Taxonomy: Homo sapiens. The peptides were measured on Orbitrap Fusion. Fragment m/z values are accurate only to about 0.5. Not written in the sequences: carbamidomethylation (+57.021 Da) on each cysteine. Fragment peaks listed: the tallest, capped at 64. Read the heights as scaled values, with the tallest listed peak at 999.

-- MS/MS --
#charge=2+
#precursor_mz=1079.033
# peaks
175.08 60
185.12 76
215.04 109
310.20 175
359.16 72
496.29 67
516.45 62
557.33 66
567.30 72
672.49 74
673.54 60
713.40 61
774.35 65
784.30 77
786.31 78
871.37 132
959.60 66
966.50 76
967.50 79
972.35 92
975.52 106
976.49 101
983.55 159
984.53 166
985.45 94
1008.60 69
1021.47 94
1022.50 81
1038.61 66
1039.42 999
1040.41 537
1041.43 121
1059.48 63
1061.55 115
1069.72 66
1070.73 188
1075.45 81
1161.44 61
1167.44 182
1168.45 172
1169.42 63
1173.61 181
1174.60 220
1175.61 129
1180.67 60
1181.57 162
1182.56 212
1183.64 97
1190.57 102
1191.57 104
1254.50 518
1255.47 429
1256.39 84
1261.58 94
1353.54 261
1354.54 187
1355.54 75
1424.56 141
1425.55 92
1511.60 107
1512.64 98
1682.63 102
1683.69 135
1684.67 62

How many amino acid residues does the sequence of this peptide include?
Its length is 21 residues.

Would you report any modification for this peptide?
Yes, the peptide carries a heavy SILAC label on R21.

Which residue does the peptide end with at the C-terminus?
Arginine, written R.

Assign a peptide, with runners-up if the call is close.
LTIFGNSAVSQPASSSNHSSR(+10)
P(correct): 0.99

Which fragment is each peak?
185.12 -> y1, 359.16 -> y3, 496.29 -> y4, 784.30 -> y7, 871.37 -> y8, 1039.42 -> y10, 1167.44 -> y11, 1254.50 -> y12, 1353.54 -> y13, 1424.56 -> y14, 1511.60 -> y15, 1682.63 -> y17, 215.04 -> b2, 1021.47 -> y10-H2O, 310.20 -> b3-H2O, 786.31 -> b8-H2O, 972.35 -> b10-H2O or y19^2+, 1040.41 -> y10 iso1, 1255.47 -> y12 iso1, 1354.54 -> y13 iso1, 1425.55 -> y14 iso1, 1512.64 -> y15 iso1

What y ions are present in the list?
y1, y3, y4, y7, y8, y10, y11, y12, y13, y14, y15 and y17.